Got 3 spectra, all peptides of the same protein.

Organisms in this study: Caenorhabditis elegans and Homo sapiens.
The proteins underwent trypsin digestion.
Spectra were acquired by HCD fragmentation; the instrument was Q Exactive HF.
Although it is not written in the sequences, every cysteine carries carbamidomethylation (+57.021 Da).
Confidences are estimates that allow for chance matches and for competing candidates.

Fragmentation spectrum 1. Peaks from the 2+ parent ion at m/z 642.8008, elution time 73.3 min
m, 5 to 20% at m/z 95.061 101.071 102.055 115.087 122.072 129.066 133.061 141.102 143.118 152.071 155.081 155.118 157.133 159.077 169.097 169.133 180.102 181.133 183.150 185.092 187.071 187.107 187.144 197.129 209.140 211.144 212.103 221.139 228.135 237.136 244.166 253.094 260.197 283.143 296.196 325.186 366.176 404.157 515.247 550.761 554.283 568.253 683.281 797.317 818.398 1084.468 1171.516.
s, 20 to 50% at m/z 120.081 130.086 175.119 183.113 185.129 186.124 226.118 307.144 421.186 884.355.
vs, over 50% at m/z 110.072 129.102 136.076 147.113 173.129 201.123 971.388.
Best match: LSISSNDFNCK - 0.99
Peak annotations: {"y1 +K": 147.113, "y2 +C": 307.144, "y3 +N": 421.186, "y4 +F": 568.253, "y5 +D": 683.281, "y6 +N": 797.317, "y7 +S": 884.355, "y8 +S": 971.388, "y9 +I": 1084.468, "y10 +S": 1171.516, "b2 +LS": 201.123, "y1-H2O": 129.102, "y1-NH3": 130.086, "y3-NH3": 404.157, "b2-H2O": 183.113, "b3-H2O": 296.196, "a2": 173.129, "immonium F": 120.081}

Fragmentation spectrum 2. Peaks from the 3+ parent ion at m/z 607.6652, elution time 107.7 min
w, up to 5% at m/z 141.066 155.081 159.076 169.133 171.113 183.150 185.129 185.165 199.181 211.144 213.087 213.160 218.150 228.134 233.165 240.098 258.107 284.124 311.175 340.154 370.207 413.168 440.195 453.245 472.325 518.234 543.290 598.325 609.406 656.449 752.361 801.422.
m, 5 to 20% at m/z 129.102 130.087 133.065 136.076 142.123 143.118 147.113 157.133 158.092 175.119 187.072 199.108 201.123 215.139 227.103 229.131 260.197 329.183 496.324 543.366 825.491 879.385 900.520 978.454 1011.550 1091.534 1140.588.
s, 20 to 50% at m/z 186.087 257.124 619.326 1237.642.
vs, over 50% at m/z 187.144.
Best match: TINAALPEGESELHVLK - 0.99
Peak annotations: {"y1 +K": 147.113, "y2 +L": 260.197, "y4 +HV": 496.324, "y5 +L": 609.406, "y7 +SE": 825.491, "y9 +GE": 1011.550, "y10 +E": 1140.588, "y11 +P": 1237.642, "y11++": 619.326, "b2 +TI": 215.139, "b3 +N": 329.183, "y1-H2O": 129.102, "y1-NH3": 130.087, "b3-H2O": 311.175, "b5-H2O": 453.245, "a2": 187.144, "int(AL-CO)": 157.133, "int(NA-CO)": 158.092, "int(EG-CO)": 159.076, "int(LP-CO)": 183.150, "int(AL)": 185.129, "int(VL-CO)": 185.165, "int(NA)": 186.087, "int(EG)": 187.072, "int(PE-CO)": 199.108, "int(LP)": 211.144, "int(VL)": 213.160, "int(PE)": 227.103, "int(IN)": 228.134, "int(NAA)": 257.124, "int(PEG)": 284.124, "int(INAA)": 370.207, "int(PEGE)": 413.168}

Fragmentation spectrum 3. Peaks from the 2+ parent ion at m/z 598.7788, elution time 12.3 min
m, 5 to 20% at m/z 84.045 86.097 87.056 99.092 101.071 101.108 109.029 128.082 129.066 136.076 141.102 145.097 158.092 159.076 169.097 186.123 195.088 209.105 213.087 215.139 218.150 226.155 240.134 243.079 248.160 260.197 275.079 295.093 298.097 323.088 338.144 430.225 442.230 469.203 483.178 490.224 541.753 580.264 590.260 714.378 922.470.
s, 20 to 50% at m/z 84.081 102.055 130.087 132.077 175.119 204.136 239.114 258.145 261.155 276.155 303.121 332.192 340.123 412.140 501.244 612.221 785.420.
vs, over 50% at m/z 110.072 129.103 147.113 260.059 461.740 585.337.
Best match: NCHAEPGVAGGK - 0.99
Peak annotations: {"y1 +K": 147.113, "y2 +G": 204.136, "y3 +G": 261.155, "y4 +A": 332.192, "y7 +PGV": 585.337, "y8 +E": 714.378, "y9 +A": 785.420, "y10 +H": 922.470, "y10++": 461.740, "y11++ +C": 541.753, "b2 +NC": 275.079, "b3 +H": 412.140, "b4 +A": 483.178, "b5 +E": 612.221, "y1-H2O": 129.103, "y1-NH3": 130.087, "y2-H2O": 186.123, "a1": 87.056, "p-NH3++": 590.260, "int(AG-CO)": 101.071, "int(AG)": 129.066, "int(HA)": 209.105, "int(CH)": 298.097, "int(HAE)": 338.144, "immonium E-H2O": 84.045, "immonium K-NH3": 84.081, "immonium K": 101.108, "immonium E": 102.055, "immonium H": 110.072}

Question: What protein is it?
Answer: NOmpA Homolog (Drosophila nompA: no mechanoreceptor potential A) (noah-1, Q8T3B7, Caenorhabditis elegans).

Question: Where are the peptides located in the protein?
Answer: LSISSNDFNCK (234-244), TINAALPEGESELHVLK (398-414), NCHAEPGVAGGK (853-864).

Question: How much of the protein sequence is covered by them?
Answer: They cover 4% of the protein, 40 of its 1052 residues.